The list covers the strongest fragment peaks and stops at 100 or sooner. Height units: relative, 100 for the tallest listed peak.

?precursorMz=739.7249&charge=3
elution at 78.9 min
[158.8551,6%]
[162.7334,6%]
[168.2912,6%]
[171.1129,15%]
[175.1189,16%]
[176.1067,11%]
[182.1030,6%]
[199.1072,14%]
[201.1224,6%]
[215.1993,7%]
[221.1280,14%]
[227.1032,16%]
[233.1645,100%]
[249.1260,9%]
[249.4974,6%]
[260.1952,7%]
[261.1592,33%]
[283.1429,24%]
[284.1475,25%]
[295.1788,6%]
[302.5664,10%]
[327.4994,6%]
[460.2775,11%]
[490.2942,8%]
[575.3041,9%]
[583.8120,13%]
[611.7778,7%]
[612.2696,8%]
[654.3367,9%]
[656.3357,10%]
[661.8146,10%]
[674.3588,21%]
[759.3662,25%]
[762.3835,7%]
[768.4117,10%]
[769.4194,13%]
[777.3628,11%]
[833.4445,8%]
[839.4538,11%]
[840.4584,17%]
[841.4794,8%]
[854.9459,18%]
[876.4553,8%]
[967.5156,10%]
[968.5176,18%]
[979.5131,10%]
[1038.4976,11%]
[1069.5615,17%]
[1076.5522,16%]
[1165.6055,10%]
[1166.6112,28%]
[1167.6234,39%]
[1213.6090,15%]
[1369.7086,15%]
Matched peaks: y(2) at 260.1952, y(4) at 460.2775, y(5) at 575.3041, y(6) at 777.3628, y(7) at 876.4553, y(9) at 1076.5522, y(10) at 1213.6090, y(12) at 1369.7086, y(15)²⁺ at 854.9459, b(2) at 261.1592, y(6)-H2O at 759.3662, a(2) at 233.1645
First choice: FIFTPELGVHSLVW[+15.9949]DEALK (probable, 90%)
Calculated monoisotopic mass: 2216.1518 Da
Precursor mass error: +0.5 ppm
Share of listed intensity explained: 34%
Cleavages seen: 10 of 18
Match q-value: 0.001
Protein's organism: Aspergillus brasiliensis

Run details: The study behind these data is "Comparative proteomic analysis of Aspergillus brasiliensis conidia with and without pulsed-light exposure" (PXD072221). Sampled organism(s): Aspergillus brasiliensis CBS 101740. Recorded for this sample: strain: CBS 101740; material: conidia; treatment: untreated control; dose: 0 J/cm2. Enzymatic digestion was performed using trypsin. Spectrometer: Q Exactive HF.